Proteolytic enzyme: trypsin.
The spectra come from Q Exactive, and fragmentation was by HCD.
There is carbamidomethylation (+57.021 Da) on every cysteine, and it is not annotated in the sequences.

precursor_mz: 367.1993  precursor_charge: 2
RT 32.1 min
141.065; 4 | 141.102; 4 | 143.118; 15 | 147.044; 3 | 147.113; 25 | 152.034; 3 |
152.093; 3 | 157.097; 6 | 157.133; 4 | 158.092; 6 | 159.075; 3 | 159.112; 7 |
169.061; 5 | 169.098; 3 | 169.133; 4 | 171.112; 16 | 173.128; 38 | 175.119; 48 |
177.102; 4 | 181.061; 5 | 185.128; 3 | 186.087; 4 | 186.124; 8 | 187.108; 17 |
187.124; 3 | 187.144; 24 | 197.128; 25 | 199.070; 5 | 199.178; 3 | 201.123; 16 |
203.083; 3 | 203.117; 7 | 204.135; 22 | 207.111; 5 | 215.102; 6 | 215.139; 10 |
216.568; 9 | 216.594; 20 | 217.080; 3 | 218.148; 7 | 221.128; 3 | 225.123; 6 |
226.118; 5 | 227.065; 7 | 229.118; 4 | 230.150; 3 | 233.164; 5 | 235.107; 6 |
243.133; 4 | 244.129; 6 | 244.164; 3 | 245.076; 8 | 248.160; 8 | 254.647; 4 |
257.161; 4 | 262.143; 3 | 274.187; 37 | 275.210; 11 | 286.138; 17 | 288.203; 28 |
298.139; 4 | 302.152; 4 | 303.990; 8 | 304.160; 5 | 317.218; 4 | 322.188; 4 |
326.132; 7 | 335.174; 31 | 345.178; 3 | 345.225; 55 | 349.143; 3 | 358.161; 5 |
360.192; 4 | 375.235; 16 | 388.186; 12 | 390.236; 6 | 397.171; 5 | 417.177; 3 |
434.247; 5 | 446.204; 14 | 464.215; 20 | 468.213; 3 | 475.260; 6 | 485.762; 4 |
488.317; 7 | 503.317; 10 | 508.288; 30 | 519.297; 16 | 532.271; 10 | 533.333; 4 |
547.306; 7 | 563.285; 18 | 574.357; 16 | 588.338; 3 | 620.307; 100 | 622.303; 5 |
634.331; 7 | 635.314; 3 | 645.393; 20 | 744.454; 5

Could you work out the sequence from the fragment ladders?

In neutral form, the 2+ precursor at m/z 367.1993 has a mass of 732.384 Da.

y ions, from the C-terminus, starting at water plus a proton (19.018):
y1 147.113: +128.095 = K
y2 204.135: +57.022 = G
y3 335.174: +131.039 = M
y4 464.215: +129.041 = E
y5 563.285: +99.070 = V
y6 620.307: +57.022 = G
Gap between the last y ion and the whole peptide (MH+): 113.08 = L/I

The peptide that matches is LGVEMGK, with a calculated mass of 732.384 Da. The steps do not tell L from I, so the letters chosen there are not shown by the ladders.

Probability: 99%
Peaks accounted for:
620.307 y6
335.174 y3
147.113 y1
204.135 y2
464.215 y4
563.285 y5
187.108 y2-NH3
286.138 internal GVE
171.112 b2
143.118 a2
446.204 y4-H2O
186.124 y2-H2O
417.177 internal GVEM
Another precursor seems to contribute: IEDVAALDKK/3 at m/z 367.88, with b2 243.133, y2 275.210, b3 358.161, y3 390.236, y4 503.317, y5 574.357, y6 645.393